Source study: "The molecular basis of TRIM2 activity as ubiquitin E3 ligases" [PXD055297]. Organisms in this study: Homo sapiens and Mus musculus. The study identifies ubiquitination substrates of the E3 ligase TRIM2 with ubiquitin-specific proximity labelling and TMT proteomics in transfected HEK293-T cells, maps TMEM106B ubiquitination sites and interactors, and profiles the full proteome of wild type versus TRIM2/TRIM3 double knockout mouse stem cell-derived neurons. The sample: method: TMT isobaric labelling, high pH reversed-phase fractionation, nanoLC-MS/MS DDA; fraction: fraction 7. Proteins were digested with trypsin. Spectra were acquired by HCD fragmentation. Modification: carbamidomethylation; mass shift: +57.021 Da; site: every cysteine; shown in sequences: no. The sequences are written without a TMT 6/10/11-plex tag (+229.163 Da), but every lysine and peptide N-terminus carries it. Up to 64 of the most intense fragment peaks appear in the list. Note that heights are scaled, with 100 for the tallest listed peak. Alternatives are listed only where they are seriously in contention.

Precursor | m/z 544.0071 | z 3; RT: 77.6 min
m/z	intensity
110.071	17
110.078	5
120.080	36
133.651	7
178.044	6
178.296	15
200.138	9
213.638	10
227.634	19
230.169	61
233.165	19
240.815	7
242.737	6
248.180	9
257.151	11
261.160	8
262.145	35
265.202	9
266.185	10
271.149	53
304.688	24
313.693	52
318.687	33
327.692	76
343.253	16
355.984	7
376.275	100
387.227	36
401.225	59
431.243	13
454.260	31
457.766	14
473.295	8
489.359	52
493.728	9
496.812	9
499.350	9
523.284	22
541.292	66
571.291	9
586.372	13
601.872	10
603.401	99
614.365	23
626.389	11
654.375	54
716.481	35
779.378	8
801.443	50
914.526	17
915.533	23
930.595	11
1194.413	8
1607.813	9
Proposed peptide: SHSIFLINIK
Estimated confidence: almost certain
Other possibilities: -
Share of listed intensity explained: 71% | Backbone bonds with an ion: 8 of 9 | Observed mass: 1628.999 Da | Order not fixed by the main ion series: S1-H2
Peaks accounted for: y1 = 376.28, y3 = 603.40, b4^2 = 327.69, b3 = 541.29, cleaved tag = 230.17, b5^2 = 401.23, b4 = 654.38, b3^2 = 271.15, y2 = 489.36, b5 = 801.44, immonium F = 120.08, y4 = 716.48, b3-H2O^2 = 262.15, b4-H2O^2 = 318.69, b2 = 454.26, b3-H2O = 523.28, b2^2 = 227.63, IF-CO internal = 233.17, immonium H = 110.07, b6 = 914.53, b6^2 = 457.77, y3-NH3 = 586.37, IF internal = 261.16